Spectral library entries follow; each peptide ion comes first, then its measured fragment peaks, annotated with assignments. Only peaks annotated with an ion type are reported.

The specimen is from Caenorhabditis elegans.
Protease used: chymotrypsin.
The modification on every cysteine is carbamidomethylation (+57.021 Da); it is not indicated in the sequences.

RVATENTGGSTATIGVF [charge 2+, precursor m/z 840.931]
166.086, 188 "y1+";
173.092, 66 "int AT";
187.144, 96 "int TI-CO";
215.139, 80 "int TI";
265.155, 122 "y2+";
272.161, 84 "int VAT";
406.208, 80 "b8-H2O++";
443.723, 155 "b9++";
478.234, 139 "b10-H2O++";
487.242, 71 "b10++";
557.305, 111 "b5+";
564.278, 158 "b12-H2O++";
671.348, 190 "b6+";
744.401, 75 "a7+";
772.396, 175 "b7+";
829.417, 201 "b8+";
886.439, 376 "b9+";
945.476, 68 "a10+";
955.461, 188 "b10-H2O+";
973.471, 353 "b10+";
1046.527, 152 "a11+";
1056.509, 392 "b11-H2O+";
1074.521, 245 "b11+";
1117.559, 266 "a12+";
1145.556, 304 "b12+";
1218.609, 269 "a13+";
1228.595, 999 "b13-H2O+";
1246.604, 750 "b13+";
1331.693, 385 "a14+";
1359.687, 142 "b14+";
1388.718, 121 "a15+";
1416.709, 576 "b15+"
Match probability: 99%

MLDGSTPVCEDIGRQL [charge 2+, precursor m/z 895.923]
169.133, 59 "int PV-CO";
197.128, 47 "int PV";
217.137, 312 "a2+";
242.077, 59 "int DGS-H2O";
245.132, 62 "b2+";
260.088, 26 "int DGS";
286.139, 47 "int LDG";
357.159, 33 "int PVC";
360.159, 47 "b3+";
405.108, 43 "int CED";
417.180, 33 "b4+";
458.206, 44 "int TPVC";
473.283, 141 "y4+";
486.203, 35 "b5-H2O+";
586.368, 341 "y5+";
593.798, 39 "y10++";
601.228, 83 "int PVCED";
701.394, 93 "y6+";
830.436, 72 "y7+";
990.467, 287 "y8+";
1089.537, 107 "y9+";
1186.589, 999 "y10+";
1287.637, 130 "y11+";
1374.665, 69 "y12+";
1431.690, 126 "y13+";
1546.719, 173 "y14+"
Match probability: 99%